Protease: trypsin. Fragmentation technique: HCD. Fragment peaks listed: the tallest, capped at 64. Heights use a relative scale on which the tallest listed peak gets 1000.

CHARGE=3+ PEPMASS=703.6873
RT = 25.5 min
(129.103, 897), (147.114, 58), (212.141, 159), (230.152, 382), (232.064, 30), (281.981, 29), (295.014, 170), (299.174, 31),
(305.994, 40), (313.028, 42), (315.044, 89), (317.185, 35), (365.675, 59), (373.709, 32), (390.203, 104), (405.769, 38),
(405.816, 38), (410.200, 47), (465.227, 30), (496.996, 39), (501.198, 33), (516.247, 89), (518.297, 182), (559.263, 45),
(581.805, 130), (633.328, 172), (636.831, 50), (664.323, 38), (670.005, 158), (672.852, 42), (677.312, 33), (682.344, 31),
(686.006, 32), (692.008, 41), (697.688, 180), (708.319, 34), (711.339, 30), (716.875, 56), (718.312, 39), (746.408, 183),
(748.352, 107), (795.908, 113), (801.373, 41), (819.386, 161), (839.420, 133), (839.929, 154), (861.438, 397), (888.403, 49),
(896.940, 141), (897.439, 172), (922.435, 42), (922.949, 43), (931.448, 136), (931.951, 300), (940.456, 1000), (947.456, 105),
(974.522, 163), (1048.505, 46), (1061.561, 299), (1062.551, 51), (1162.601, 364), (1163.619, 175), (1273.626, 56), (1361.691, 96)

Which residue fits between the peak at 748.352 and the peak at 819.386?
Difference 71.034, in line with alanine (A) (residue mass 71.037).

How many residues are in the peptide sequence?
20 residues in total.

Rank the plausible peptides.
#1 TKSDSGTAAQTSLDIDKNEK (prob. 99%)

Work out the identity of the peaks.
y1-H2O 129.103, y1 147.114, b2-H2O 212.141, b2 230.152, b3-H2O 299.174, b3 317.185, b8-H2O^2 365.675, y6^2 373.709, y3 390.203, b9^2 410.200, b10-H2O^2 465.227, b11-NH3^2 516.247, y4 518.297, b12-H2O^2 559.263, y10^2 581.805, y5 633.328, y11-H2O^2 636.831, y19^3 670.005, b7 677.312, p-H2O^3 697.688, y13^2 716.875, y6 746.408, b8 748.352, y15^2 795.908, b9-H2O 801.373, b9 819.386, y16^2 839.420, y16^2 iso1 839.929, y7 861.438, y17^2 896.940, y17^2 iso1 897.439, y18-H2O^2 931.448, y18-NH3^2 931.951, y18^2 940.456, b10 947.456, y8 974.522, b11 1048.505, y9 1061.561, y10 1162.601, y11-NH3 1273.626, y12 1361.691